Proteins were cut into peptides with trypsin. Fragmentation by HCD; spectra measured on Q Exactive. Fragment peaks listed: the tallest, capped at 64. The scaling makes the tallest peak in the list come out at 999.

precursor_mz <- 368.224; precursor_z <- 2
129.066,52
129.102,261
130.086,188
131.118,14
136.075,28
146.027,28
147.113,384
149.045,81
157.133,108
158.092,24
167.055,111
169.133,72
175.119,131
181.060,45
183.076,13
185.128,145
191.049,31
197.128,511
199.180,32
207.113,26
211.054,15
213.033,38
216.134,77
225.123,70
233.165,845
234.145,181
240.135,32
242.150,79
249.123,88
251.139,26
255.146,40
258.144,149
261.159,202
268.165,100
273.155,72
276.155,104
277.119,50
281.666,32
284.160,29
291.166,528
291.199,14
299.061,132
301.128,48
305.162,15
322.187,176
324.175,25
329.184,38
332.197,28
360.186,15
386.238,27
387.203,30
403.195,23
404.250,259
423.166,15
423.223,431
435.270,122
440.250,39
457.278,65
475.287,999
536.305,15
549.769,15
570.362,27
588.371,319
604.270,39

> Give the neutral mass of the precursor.
734.433 Da, where the mass equals 2 times (m/z − 1.00728).

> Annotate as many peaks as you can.
147.113: y1, 234.145: y2, 291.166: y3, 404.250: y4, 475.287: y5, 588.371: y6, 261.159: b2, 332.197: b3, 129.102: y1-H2O, 130.086: y1-NH3, 216.134: y2-H2O, 273.155: y3-H2O, 386.238: y4-H2O, 457.278: y5-H2O, 570.362: y6-H2O, 233.165: a2, 157.133: internal-LA-CO, 185.128: internal-LA, 240.135: internal-LGS-H2O, 242.150: internal-ALG, 258.144: internal-LGS, 329.184: internal-ALGS

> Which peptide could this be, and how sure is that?
FLALGSK, 99%

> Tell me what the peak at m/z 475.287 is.
The peak at m/z 475.287 is y5: the last 5 residues (ALGSK), charge 1+.